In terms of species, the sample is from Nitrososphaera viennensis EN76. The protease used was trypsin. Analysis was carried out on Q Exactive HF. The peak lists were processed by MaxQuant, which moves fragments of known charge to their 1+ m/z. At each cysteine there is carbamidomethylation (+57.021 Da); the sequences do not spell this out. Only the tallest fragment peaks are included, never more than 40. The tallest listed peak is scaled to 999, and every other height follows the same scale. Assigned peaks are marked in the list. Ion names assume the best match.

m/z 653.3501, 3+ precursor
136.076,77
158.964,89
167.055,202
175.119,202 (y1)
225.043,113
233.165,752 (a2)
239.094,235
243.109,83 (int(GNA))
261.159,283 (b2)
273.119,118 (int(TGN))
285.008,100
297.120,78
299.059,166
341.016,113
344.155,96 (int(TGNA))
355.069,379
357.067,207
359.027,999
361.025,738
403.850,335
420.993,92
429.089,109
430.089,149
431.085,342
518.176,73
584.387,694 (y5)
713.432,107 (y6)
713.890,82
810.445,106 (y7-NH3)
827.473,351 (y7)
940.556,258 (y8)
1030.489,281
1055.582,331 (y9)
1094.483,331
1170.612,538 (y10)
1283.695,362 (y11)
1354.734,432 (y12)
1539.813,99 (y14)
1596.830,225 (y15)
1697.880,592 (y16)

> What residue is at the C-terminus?
Arginine, symbol R.

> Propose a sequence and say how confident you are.
#1 LFTGNAALDDLNEPALKR - firm